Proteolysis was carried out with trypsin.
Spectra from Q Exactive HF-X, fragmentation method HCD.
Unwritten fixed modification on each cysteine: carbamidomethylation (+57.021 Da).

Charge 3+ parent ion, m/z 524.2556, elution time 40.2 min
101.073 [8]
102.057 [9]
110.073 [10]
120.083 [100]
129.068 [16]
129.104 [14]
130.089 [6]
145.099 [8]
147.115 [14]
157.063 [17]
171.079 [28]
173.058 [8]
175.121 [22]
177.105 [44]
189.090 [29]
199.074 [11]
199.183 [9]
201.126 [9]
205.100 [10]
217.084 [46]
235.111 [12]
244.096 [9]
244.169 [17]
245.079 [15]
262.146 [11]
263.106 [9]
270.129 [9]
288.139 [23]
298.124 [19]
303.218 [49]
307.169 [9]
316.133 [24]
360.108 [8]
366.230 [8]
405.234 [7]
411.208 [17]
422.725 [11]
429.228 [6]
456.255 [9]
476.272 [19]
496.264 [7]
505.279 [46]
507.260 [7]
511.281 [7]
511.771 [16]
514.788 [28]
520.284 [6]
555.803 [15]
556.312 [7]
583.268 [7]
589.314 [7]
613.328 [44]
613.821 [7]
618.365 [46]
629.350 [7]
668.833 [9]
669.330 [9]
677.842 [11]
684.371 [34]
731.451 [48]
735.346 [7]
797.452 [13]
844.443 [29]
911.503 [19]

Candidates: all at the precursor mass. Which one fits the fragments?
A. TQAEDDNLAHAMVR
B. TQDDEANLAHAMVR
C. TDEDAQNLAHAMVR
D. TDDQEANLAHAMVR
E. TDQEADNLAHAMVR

The answer is C.

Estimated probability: 99%
What each peak is:
* 101.073 = imm(Q)
* 102.057 = imm(E)
* 110.073 = imm(H)
* 175.121 = y1+
* 189.090 = a2+
* 199.074 = b2-H2O+
* 217.084 = b2+
* 307.169 = y5++
* 360.108 = internal-DED
* 405.234 = y3+
* 456.255 = y8++
* 476.272 = y4+
* 511.771 = y9-NH3++
* 520.284 = y9++
* 555.803 = y10++
* 613.328 = y5+
* 668.833 = y12-H2O++
* 669.330 = y12-NH3++
* 677.842 = y12++
* 684.371 = y6+
* 735.346 = y13++
* 797.452 = y7+
* 911.503 = y8+